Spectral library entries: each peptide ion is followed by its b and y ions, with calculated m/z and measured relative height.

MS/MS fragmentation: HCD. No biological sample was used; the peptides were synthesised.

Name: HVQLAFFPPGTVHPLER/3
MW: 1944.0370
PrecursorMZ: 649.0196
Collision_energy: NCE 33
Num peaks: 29
175.119 22 y1
237.135 27 b2
275.161 3 b5++
304.162 2 y2
326.182 9 y5++
348.695 2 b6++
365.193 8 b3
417.246 2 y3
422.229 3 b7++
454.751 4 y8++
478.277 11 b4
503.277 30 y9++
514.298 38 y4
549.314 27 b5
551.804 100 y10++
625.338 7 y11++
651.357 21 y5
696.383 51 b6
716.380 4 b13++
734.391 4 y13++
750.426 5 y6
790.933 2 y14++
843.451 34 b7
851.473 4 y7
908.495 14 y8
940.504 2 b8
1005.548 57 y9
1102.600 33 y10
1249.669 3 y11

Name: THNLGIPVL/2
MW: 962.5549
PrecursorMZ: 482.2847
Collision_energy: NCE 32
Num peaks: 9
132.102 24 y1
231.170 9 y2
239.114 14 b2
328.223 25 y3
353.157 8 b3
466.241 8 b4
523.262 41 b5
636.346 100 b6
832.468 5 b8

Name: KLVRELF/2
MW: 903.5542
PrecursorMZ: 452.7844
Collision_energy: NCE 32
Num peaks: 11
166.086 13 y1
242.186 2 b2
279.170 1 y2
313.703 2 b5++
370.245 5 b6++
497.356 1 b4
564.314 10 y4
626.398 4 b5
663.382 70 y5
739.482 6 b6
776.466 100 y6

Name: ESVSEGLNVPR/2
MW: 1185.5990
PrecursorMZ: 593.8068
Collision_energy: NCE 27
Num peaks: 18
175.119 3 y1
217.082 23 b2
272.172 40 y2
316.150 5 b3
371.240 9 y3
403.182 3 b4
436.235 5 y8++
485.283 25 y4
485.769 4 y9++
532.225 2 b5
598.367 13 y5
655.389 84 y6
784.431 35 y7
816.373 2 b8
871.463 100 y8
915.442 2 b9
970.532 17 y9
1057.564 3 y10

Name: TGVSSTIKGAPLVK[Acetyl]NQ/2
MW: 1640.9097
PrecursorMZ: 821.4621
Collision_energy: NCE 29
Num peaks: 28
147.076 21 y1
159.076 4 b2
258.145 9 b3
261.119 87 y2
345.177 7 b4
431.225 72 y3
500.277 3 b11++
530.293 10 y4
533.257 2 b6
556.819 7 b12++
606.353 4 b13++
646.341 10 b7
691.406 7 b14++
740.430 49 y6
748.428 3 b15++
774.436 8 b8
831.457 14 b9
868.489 2 y8
902.494 100 b10
996.584 15 y9
1109.668 4 y10
1112.631 46 b12
1210.715 7 y11
1211.699 82 b13
1297.747 4 y12
1381.805 38 b14
1384.779 3 y13
1495.848 8 b15

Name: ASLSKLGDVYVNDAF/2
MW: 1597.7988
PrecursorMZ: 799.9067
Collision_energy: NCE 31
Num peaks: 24
159.076 22 b2
166.086 57 y1
237.123 36 y2
272.160 6 b3
352.150 9 y3
359.193 23 b4
436.248 8 b9++
466.193 16 y4
487.287 17 b5
517.779 17 b10++
565.262 9 y5
567.314 4 b11++
600.372 39 b6
624.335 5 b12++
657.393 14 b7
681.849 21 b13++
728.325 9 y6
772.420 36 b8
871.488 100 b9
1034.552 92 b10
1133.620 35 b11
1247.663 8 b12
1327.653 7 y12
1362.690 11 b13

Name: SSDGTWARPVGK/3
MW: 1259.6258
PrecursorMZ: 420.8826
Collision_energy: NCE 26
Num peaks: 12
147.113 12 y1
175.071 27 b2
204.134 13 y2
400.255 6 y4
407.240 21 y7++
457.764 12 y8++
486.275 49 y9++
543.788 100 y10++
556.357 6 y5
587.304 39 y11++
627.394 20 y6
813.473 22 y7

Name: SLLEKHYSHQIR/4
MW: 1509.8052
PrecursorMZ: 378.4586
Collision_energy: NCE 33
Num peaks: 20
175.119 29 y1
201.123 18 b2
277.164 25 y4++
288.203 21 y2
314.163 8 y7+++
320.680 12 y5++
356.861 5 y8+++
399.876 5 y9+++
402.212 16 y6++
416.262 44 y3
437.570 27 y10+++
470.741 100 y7++
475.265 1 y11+++
534.789 24 y8++
553.320 26 y4
599.310 21 y9++
640.353 55 y5
655.852 5 y10++
803.416 60 y6
940.475 16 y7